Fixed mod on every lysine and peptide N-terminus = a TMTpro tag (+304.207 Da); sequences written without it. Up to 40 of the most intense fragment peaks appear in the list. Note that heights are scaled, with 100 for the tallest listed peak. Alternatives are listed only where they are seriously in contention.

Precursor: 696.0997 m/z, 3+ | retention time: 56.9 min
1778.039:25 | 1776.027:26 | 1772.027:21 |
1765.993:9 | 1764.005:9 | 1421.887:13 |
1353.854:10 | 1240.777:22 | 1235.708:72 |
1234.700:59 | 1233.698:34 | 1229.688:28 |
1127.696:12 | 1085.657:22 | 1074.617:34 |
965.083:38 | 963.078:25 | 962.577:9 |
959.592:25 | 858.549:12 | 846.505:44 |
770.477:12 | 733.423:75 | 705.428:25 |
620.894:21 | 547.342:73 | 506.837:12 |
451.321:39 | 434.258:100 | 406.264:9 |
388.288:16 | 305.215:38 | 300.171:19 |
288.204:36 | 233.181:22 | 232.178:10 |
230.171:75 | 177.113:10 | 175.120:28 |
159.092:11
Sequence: ELWIIDEKK
Certainty: 99%
Chemical formula: C79[13C]21H163N15[15N]6O25
Calculated mass: 2085.2656 Da
Error: +5.6 ppm
Matched intensity: 49%
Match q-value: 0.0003
Organism: Mus musculus
Order taken from the database: E7-K8
Identified fragments: 159.09 = imm W, 300.17 = internal LW, 305.22 = tag ion, 406.26 = a1, 434.26 = b1, 451.32 = y1, 506.84 = y3++, 547.34 = b2, 620.89 = y5++, 705.43 = a3, 733.42 = b3, 770.48 = y7++, 846.51 = b4, 959.59 = b5, 1074.62 = b6, 1127.70 = y4, 1240.78 = y5, 1353.85 = y6

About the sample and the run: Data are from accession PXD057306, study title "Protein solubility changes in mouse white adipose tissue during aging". Organism: Mus musculus. Sample conditions: run type: fraction series; material: white adipose tissue; fraction: basic pH reverse phase fraction 40. The proteins had been digested by trypsin. Spectra were acquired by HCD fragmentation; the instrument was Q Exactive HF.